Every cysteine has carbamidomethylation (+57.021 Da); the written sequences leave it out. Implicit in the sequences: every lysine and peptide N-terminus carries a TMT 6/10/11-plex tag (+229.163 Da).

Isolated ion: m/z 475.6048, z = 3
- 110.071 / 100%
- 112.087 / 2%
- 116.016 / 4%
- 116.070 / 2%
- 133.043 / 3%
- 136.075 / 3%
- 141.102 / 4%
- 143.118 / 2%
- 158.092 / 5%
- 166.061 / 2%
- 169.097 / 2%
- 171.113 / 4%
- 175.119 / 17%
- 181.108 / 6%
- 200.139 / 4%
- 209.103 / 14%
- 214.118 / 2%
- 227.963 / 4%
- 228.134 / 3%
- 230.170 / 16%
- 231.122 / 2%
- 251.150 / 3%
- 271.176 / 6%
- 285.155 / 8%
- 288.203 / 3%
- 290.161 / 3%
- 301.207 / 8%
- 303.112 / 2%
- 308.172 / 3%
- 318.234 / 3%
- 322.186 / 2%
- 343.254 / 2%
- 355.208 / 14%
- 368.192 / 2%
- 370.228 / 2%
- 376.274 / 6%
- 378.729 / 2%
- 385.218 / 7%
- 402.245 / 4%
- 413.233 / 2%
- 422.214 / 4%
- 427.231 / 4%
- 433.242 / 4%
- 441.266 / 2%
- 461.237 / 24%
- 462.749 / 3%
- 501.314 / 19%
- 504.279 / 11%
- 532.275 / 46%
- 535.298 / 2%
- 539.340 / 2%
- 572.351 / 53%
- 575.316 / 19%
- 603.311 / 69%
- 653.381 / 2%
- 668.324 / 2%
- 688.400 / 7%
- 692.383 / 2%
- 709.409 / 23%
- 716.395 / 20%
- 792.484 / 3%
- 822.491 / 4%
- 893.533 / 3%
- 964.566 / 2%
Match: ACAAIHAVNLR (confidence 0.99)
Mods: only the fixed ones; Elemental formula: C58[13C]4H106N19[15N]O16S; Error: +0.3 ppm; Intensity explained: 91%; Bonds covered: 10 of 10; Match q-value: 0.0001; Source protein: Protein flightless-1 (fliI, Q24020); Position in protein: 557-567; Neutral mass: 1423.793 Da
Marked peaks: imm H at 110.071 | imm R-NH3 at 112.087 | imm C(cam) at 133.043 | AV-CO internal at 143.118 | y1-NH3 at 158.092 | AV internal at 171.113 | y1 at 175.119 | HA-CO internal at 181.108 | NL-CO internal at 200.139 | HA internal at 209.103 | VN internal at 214.118 | NL internal at 228.134 | whole tag at 230.170 | IH internal at 251.150 | y2-NH3 at 271.176 | AVN internal at 285.155 | y2 at 288.203 | b1 at 301.207 | CAA internal at 303.112 | HAV internal at 308.172 | AIH internal at 322.186 | y6^2 at 355.208 | y3-NH3 at 385.218 | y3 at 402.245 | HAVN internal at 422.214 | b6^2 at 427.231 | a2 at 433.242 | b2 at 461.237 | b7^2 at 462.749 | y4 at 501.314 | a3 at 504.279 | b3 at 532.275 | y5 at 572.351 | a4 at 575.316 | b4 at 603.311 | a5 at 688.400 | y6-NH3 at 692.383 | y6 at 709.409 | b5 at 716.395 | y7 at 822.491 | y8 at 893.533 | y9 at 964.566

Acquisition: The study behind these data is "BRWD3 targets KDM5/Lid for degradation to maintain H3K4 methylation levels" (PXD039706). Sample species: Drosophila melanogaster. Sample conditions: material: embryos; time: 18-24 h after egg laying; extract: anti-HA immunoprecipitation; mixed conditions: BRWD3-HA IP and Oregon-R control IP, 3 replicates each. Protein cleavage by trypsin. Peptides were fragmented with HCD and the spectra were recorded on Orbitrap Fusion.